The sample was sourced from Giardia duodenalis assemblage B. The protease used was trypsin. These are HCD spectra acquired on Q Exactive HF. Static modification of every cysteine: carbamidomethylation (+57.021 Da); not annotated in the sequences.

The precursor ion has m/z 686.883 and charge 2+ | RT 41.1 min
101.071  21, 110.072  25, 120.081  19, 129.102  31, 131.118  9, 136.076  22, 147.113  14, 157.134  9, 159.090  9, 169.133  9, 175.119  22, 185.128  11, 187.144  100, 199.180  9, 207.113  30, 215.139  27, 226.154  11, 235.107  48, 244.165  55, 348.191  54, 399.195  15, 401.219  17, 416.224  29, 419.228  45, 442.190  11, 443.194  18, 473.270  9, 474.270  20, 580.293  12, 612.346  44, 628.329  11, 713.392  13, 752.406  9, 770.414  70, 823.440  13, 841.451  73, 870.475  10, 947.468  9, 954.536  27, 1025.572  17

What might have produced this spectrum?
SFLAIAGTPVPGSR, firm

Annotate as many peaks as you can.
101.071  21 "unknown", 110.072  25 "unknown", 120.081  19 "imm. F", 129.102  31 "unknown", 131.118  9 "unknown", 136.076  22 "unknown", 147.113  14 "unknown", 157.134  9 "int. LA-CO", 159.090  9 "unknown", 169.133  9 "unknown", 175.119  22 "y1", 185.128  11 "int. LA", 187.144  100 "unknown", 199.180  9 "unknown", 207.113  30 "a2", 215.139  27 "unknown", 226.154  11 "unknown", 235.107  48 "b2", 244.165  55 "unknown", 348.191  54 "b3", 399.195  15 "y4-NH3", 401.219  17 "b4-H2O", 416.224  29 "y4", 419.228  45 "b4", 442.190  11 "unknown", 443.194  18 "unknown", 473.270  9 "unknown", 474.270  20 "unknown", 580.293  12 "unknown", 612.346  44 "y6", 628.329  11 "unknown", 713.392  13 "y7", 752.406  9 "y8-H2O", 770.414  70 "y8", 823.440  13 "y9-H2O", 841.451  73 "y9", 870.475  10 "unknown", 947.468  9 "unknown", 954.536  27 "y10", 1025.572  17 "y11"